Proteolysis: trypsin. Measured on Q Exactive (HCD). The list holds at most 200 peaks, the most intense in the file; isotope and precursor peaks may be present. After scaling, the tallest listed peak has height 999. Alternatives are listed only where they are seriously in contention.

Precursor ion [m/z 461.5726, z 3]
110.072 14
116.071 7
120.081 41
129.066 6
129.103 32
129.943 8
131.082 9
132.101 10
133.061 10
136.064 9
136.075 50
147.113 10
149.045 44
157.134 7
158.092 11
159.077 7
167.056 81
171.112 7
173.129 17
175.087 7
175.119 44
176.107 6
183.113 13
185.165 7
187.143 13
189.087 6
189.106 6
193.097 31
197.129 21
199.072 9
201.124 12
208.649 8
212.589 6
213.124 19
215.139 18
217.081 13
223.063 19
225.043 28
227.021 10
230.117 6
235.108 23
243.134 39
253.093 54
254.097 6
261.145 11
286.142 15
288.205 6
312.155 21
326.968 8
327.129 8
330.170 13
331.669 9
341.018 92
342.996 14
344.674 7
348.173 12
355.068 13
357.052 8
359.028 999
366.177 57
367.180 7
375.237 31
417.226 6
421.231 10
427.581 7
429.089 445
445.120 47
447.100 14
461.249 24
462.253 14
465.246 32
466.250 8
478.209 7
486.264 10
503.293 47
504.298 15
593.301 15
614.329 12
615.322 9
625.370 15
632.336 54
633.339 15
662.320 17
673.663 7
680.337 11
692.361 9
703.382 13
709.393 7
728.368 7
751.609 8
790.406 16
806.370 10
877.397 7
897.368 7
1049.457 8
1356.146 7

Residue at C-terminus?
Arginine, symbol R.

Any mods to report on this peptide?
None.

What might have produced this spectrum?
DHIVQSAEQSLR
ID confidence: 0.99
Alternatives: none close

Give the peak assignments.
110.07 → Imm-H
158.09 → y1-17
175.12 → y1
253.09 → b2
254.10 → b2 iso1
288.21 → y2
331.67 → b6-18^2+
366.18 → b3
367.18 → b3 iso1
375.24 → y3
465.25 → b4
466.25 → b4 iso1
486.26 → y4-17
503.29 → y4
504.30 → y4 iso1
593.30 → b5
614.33 → y5-18
632.34 → y5
633.34 → y5 iso1
662.32 → b6-18
680.34 → b6
790.41 → y7

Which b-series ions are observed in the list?
b2, b3, b4, b5 and b6.